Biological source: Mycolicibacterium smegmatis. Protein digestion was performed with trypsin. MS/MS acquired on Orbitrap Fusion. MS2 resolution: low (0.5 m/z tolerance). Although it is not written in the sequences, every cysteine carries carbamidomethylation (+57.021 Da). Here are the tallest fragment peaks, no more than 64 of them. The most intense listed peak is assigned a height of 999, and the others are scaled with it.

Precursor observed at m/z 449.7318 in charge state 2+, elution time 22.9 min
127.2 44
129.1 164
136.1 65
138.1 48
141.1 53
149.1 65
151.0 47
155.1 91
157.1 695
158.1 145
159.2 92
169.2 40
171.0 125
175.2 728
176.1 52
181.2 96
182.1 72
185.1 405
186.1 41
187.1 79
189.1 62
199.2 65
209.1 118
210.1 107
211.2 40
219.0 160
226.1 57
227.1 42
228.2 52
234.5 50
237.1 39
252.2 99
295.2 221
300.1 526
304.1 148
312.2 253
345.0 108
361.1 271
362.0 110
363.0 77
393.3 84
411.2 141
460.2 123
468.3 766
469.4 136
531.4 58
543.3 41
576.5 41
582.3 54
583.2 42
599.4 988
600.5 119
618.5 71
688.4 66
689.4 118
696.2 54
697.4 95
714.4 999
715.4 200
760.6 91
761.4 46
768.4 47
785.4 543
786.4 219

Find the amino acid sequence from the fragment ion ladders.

Precursor m/z = 449.7318, charge = 2+, neutral mass = 897.449 Da.

y series read C-terminus first; origin at water plus a proton (19.018):
y1 175.2: +156.2 = R
y2 312.2: +137.0 = H
y3 411.2: +99.0 = V
y4 468.3: +57.1 = G
y5 599.4: +131.1 = M
y6 714.4: +115.0 = D
y7 785.4: +71.0 = A
Final y -> MH+: 113.1 = L/I

b ladder, starting at 1.007 for a proton, read from the N-terminus:
b2 185.1: +184.1 = a gap, perhaps A + L/I, or P + S
b3 300.1: +115.0 = D

The peptide matched here is LADMGVHR; its mass is calculated as 897.449 Da. The masses do not tell L from I, so that choice is not read from the ladders.

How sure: 99%
Marked peaks: 157.1 a2 or y1-H2O, 175.2 y1, 185.1 b2, 295.2 y2-NH3, 300.1 b3, 312.2 y2, 393.3 y3-H2O or y7^2+, 411.2 y3, 468.3 y4, 469.4 y4 iso1, 582.3 y5-NH3, 599.4 y5, 600.5 y5 iso1, 697.4 y6-NH3, 714.4 y6, 715.4 y6 iso1, 768.4 y7-NH3, 785.4 y7, 786.4 y7 iso1